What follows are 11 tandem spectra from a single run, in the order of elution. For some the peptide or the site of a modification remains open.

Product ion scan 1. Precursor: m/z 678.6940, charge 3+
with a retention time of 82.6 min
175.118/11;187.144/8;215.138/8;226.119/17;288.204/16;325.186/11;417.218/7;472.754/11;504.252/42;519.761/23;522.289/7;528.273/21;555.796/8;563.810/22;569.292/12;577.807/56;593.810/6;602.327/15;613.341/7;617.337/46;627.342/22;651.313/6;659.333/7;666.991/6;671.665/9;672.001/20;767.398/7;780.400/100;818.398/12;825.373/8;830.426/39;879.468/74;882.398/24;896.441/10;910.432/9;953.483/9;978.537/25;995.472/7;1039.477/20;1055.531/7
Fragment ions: [(175.118, "y_1"), (226.119, "int(PQ)"), (325.186, "int(PQV)"), (417.218, "y_3"), (504.252, "y_4"), (519.761, "b_9-NH3++"), (528.273, "b_9++"), (569.292, "b_10-NH3++"), (577.807, "b_10++"), (593.810, "y_10-NH3++"), (602.327, "y_10++"), (617.337, "y_5"), (627.342, "b_11++"), (767.398, "y_13++"), (780.400, "y_6"), (830.426, "b_7"), (879.468, "y_7"), (896.441, "y_15++"), (978.537, "y_8"), (1055.531, "b_9")]
Proposed peptide: KLEEKSDPQVVYLSNQR picked at isotope +1, 0.99
From protein: Tubulin-specific chaperone D (Tbcd, Q9VQ78)
Protein positions: 628-644
Protein's organism: Drosophila melanogaster

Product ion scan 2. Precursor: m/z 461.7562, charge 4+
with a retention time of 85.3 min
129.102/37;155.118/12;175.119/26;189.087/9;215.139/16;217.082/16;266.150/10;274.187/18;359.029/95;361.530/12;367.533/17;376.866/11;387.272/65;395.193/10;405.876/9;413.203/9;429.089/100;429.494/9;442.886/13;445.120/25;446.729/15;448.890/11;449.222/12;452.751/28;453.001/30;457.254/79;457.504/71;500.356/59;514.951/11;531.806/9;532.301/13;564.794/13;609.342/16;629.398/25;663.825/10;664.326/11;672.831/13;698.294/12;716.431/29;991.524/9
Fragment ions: [(175.119, "y_1"), (189.087, "int(SE-CO)"), (215.139, "int(LT)"), (217.082, "int(SE)"), (266.150, "b_2-H2O"), (274.187, "y_2"), (376.866, "b_9+++"), (387.272, "y_3"), (395.193, "b_3-H2O"), (405.876, "b_10+++"), (413.203, "b_3"), (446.729, "b_7++"), (448.890, "b_11+++"), (449.222, "b_11+++ iso1"), (457.254, "precursor-H2O++++"), (457.504, "precursor-NH3++++"), (500.356, "y_4"), (531.806, "y_9-H2O++"), (532.301, "y_9-NH3++"), (564.794, "b_9++"), (609.342, "y_10++"), (629.398, "y_5"), (663.825, "b_11-H2O++"), (664.326, "b_11-H2O++ iso1"), (672.831, "b_11++"), (716.431, "y_6"), (991.524, "b_8")]
Proposed peptide: (+26)-EKELTHQVHSEILVR, 0.80

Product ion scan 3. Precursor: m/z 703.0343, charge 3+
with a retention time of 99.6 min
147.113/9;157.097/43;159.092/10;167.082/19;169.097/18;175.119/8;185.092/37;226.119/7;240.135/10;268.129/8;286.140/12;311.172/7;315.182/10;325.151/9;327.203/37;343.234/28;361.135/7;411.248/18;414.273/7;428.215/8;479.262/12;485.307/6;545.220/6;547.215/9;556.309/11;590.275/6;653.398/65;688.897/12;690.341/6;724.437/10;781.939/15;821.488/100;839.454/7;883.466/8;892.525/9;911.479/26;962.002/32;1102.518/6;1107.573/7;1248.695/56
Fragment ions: [(147.113, "y_1"), (157.097, "a_2"), (159.092, "immonium W"), (167.082, "b_2-H2O"), (169.097, "int(AP)"), (185.092, "b_2"), (240.135, "int(APA)"), (268.129, "b_3-H2O"), (286.140, "b_3"), (311.172, "int(APAA)"), (315.182, "int(WK)"), (325.151, "b_4-H2O"), (327.203, "y_7++"), (343.234, "y_3"), (361.135, "int(TGSD)"), (411.248, "y_9++"), (414.273, "y_4"), (428.215, "int(PGTTA)"), (479.262, "int(PAPAAA)"), (485.307, "y_5"), (545.220, "b_6"), (653.398, "y_7"), (688.897, "y_15++"), (724.437, "y_8"), (781.939, "y_16++"), (821.488, "y_9"), (839.454, "y_17++"), (892.525, "y_10"), (911.479, "y_19++"), (962.002, "y_20++"), (1248.695, "y_14")]
Proposed peptide: (ac)-AATGSDWKPGTTAPAPAAAPVK, 0.90
Error: +3.1 ppm

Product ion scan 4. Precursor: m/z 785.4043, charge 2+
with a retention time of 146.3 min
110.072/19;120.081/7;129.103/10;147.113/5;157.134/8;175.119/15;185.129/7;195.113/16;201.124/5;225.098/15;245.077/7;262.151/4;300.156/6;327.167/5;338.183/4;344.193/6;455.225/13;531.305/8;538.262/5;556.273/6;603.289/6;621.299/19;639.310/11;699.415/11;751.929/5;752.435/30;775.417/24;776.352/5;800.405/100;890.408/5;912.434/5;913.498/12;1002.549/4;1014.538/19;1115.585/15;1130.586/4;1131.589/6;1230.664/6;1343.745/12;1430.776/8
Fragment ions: [(175.119, "y_1"), (185.129, "a_2"), (195.113, "b_2-H2O"), (327.167, "b_3"), (455.225, "b_4"), (531.305, "y_4"), (538.262, "b_5-H2O"), (556.273, "b_5"), (639.310, "b_6-H2O"), (800.405, "y_7"), (913.498, "y_8"), (1014.538, "y_9"), (1115.585, "y_10")]
Proposed peptide: (ac)-LGNQTTIPGDVAWR, 0.85
Error: -0.4 ppm

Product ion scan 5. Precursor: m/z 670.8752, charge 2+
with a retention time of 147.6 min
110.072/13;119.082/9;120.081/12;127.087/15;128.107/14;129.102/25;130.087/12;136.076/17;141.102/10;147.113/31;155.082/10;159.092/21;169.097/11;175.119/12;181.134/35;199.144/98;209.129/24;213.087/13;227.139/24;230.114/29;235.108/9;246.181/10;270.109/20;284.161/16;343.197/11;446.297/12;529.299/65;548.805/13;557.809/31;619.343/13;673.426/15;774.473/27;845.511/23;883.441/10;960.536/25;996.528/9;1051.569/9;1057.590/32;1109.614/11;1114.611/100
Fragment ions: [(127.087, "int(GP-CO)"), (129.102, "y_1-H2O"), (130.087, "y_1-NH3"), (147.113, "y_1"), (155.082, "int(GP)"), (199.144, "a_2"), (209.129, "b_2-H2O"), (213.087, "int(PD)"), (227.139, "b_2"), (246.181, "y_2"), (270.109, "int(GPD)"), (284.161, "b_3"), (446.297, "y_4"), (529.299, "y_10++"), (548.805, "y_11-H2O++"), (557.809, "y_11++"), (673.426, "y_6"), (774.473, "y_7"), (845.511, "y_8"), (960.536, "y_9"), (1057.590, "y_10"), (1114.611, "y_11")]
Proposed peptide: (ac)-ALGPDATNLSLVK, 0.70

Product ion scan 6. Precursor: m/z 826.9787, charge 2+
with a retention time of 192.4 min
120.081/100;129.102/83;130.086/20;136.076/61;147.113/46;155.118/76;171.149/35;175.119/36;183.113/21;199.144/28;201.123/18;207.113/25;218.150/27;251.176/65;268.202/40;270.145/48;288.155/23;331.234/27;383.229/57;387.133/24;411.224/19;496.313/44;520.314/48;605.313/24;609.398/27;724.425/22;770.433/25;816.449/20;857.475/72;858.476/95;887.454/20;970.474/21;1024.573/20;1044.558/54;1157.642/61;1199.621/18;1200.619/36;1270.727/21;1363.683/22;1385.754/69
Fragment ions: [(129.102, "y_1-H2O"), (130.086, "y_1-NH3"), (147.113, "y_1"), (201.123, "y_2-NH3"), (218.150, "y_2"), (251.176, "b_2-NH3"), (268.202, "b_2"), (331.234, "y_3"), (383.229, "b_3"), (496.313, "b_4"), (609.398, "b_5"), (724.425, "b_6"), (816.449, "y_7"), (1044.558, "y_9"), (1157.642, "y_10"), (1270.727, "y_11"), (1385.754, "y_12")]
Proposed peptide: (+26)-IKDIIDLDEQILAK, 0.85
Error: +1.9 ppm

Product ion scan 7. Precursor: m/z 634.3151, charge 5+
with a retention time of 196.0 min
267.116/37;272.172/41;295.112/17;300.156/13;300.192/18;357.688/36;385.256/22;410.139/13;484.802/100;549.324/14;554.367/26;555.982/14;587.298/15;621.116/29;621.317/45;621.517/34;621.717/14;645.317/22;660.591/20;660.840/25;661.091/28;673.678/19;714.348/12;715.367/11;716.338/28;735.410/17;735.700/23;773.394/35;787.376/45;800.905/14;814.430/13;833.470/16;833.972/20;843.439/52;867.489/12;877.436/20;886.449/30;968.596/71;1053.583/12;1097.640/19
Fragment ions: [(267.116, "a_2"), (295.112, "b_2"), (300.156, "int(IAD)"), (357.688, "y_5++"), (410.139, "b_3"), (621.116, "precursor-CH4SO^5"), (621.317, "precursor-CH4SO^5 iso1"), (621.517, "precursor-CH4SO^5 iso2"), (621.717, "precursor-CH4SO^5 iso3"), (645.317, "y_10++"), (673.678, "y_16+++"), (735.700, "y_18+++"), (773.394, "y_19+++"), (843.439, "y_21+++"), (877.436, "y_14++"), (886.449, "y_22+++")]
Proposed peptide: M(ox)FDVEPIIADHKDVIHDVVFDYYGRR picked at isotope +2, 0.90
From protein: Nucleoporin seh1 (Nup44A, Q7K2X8)
Protein positions: 1-26
Protein's organism: Drosophila melanogaster

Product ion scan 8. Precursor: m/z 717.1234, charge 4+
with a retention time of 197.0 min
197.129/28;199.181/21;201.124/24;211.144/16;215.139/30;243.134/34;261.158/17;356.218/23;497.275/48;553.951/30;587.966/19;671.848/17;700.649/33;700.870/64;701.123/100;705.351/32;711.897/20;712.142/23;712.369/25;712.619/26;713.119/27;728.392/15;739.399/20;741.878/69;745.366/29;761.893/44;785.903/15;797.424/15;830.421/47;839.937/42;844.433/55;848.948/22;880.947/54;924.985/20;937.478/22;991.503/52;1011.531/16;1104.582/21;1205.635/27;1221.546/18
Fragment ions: [(197.129, "int(TL-H2O)"), (215.139, "int(TL)"), (261.158, "int(FL)"), (497.275, "y_8++"), (553.951, "y_14+++"), (671.848, "b_11++"), (700.870, "precursor-CH4SO++++"), (701.123, "precursor-CH4SO++++ iso1"), (705.351, "y_12++"), (712.369, "precursor-H2O++++"), (712.619, "precursor-NH3++++"), (728.392, "b_12++"), (745.366, "b_6"), (761.893, "y_13++"), (785.903, "b_13++"), (830.421, "y_14++"), (844.433, "b_7"), (848.948, "y_15-CH4SO++"), (880.947, "y_15++"), (991.503, "b_8"), (1104.582, "b_9"), (1205.635, "b_10")]
Proposed peptide: NMRETLVFLTHLDSVDTDRIM(ox)TLK picked at isotope +1, 0.90
From protein: Exportin-1 (emb, Q9TVM2)
Protein positions: 448-471
Protein's organism: Drosophila melanogaster

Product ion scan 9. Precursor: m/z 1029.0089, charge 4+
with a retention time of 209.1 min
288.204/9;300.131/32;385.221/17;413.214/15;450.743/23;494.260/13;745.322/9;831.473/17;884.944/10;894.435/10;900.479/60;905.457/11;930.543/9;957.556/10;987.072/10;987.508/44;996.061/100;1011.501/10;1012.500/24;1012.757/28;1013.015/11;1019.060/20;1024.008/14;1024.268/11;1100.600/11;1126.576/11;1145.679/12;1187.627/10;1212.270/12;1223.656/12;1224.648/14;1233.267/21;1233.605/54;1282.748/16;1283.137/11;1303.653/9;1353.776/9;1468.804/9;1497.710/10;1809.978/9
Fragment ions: [(300.131, "b_3"), (385.221, "a_4"), (413.214, "b_4"), (450.743, "y_7++"), (494.260, "y_8++"), (900.479, "y_7"), (987.508, "y_8"), (1011.501, "b_9-H2O"), (1012.500, "b_9-NH3"), (1024.008, "precursor-NH3++++"), (1024.268, "precursor-NH3++++ iso1"), (1100.600, "y_9"), (1187.627, "y_10"), (1233.267, "y_31+++"), (1233.605, "b_21++"), (1283.137, "b_22++")]
Proposed peptide: GQNLPFM(ox)KPEDAQYFDKLLVDVNEDSLSPEELKER picked at isotope +3, 0.85

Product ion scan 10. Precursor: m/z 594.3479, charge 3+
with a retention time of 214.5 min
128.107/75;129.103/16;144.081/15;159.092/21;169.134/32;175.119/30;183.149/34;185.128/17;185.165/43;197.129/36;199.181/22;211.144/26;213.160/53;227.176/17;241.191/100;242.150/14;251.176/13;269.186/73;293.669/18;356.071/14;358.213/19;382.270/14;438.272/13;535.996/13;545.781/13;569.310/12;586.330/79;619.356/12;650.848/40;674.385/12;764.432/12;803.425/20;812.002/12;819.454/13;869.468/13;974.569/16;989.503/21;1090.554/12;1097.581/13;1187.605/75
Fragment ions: [(128.107, "a_1"), (159.092, "immonium W"), (175.119, "y_1"), (183.149, "int(IP-CO)"), (185.165, "int(IV-CO)"), (199.181, "int(LI-CO)"), (211.144, "int(IP)"), (213.160, "int(IV)"), (227.176, "int(LI)"), (241.191, "a_2"), (251.176, "b_2-H2O"), (269.186, "b_2"), (382.270, "b_3"), (545.781, "y_8++"), (650.848, "y_10++"), (674.385, "y_5"), (803.425, "y_6"), (989.503, "y_7"), (1090.554, "y_8"), (1187.605, "y_9")]
Proposed peptide: (ac)-LLIVIPTWEEKLER, 0.70

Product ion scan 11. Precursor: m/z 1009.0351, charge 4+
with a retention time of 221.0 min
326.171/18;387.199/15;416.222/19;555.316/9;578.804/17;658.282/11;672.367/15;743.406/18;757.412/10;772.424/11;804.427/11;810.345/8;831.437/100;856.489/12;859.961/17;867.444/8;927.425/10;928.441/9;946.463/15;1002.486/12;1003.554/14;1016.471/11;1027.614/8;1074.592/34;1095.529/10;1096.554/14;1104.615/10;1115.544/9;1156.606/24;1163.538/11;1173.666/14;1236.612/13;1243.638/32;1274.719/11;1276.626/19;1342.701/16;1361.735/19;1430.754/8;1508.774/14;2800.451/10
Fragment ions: [(326.171, "int(PLD)"), (416.222, "y_7++"), (578.804, "y_10++"), (757.412, "b_7"), (831.437, "y_7"), (946.463, "y_8"), (1156.606, "y_10"), (1243.638, "y_11"), (1342.701, "y_12"), (1361.735, "b_12"), (1430.754, "b_13-H2O")]
Proposed peptide: LVESTNILNTLYSIISLGVSNDQNVVSPLDPPDSLFR picked at isotope +3, 0.55

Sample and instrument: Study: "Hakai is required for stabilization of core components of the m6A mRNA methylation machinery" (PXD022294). Source species: Drosophila melanogaster. The study asks how the E3 ubiquitin ligase Hakai contributes to the m6A mRNA methyltransferase complex in Drosophila S2R+ cells. Proteome analyses compared Hakai-depleted cells with lacZ dsRNA control cells using SILAC forward and reverse label swaps, and label-free proteomes were acquired for control knockdowns. The proteins underwent trypsin digestion. How were the spectra acquired? On Q Exactive Plus, using HCD.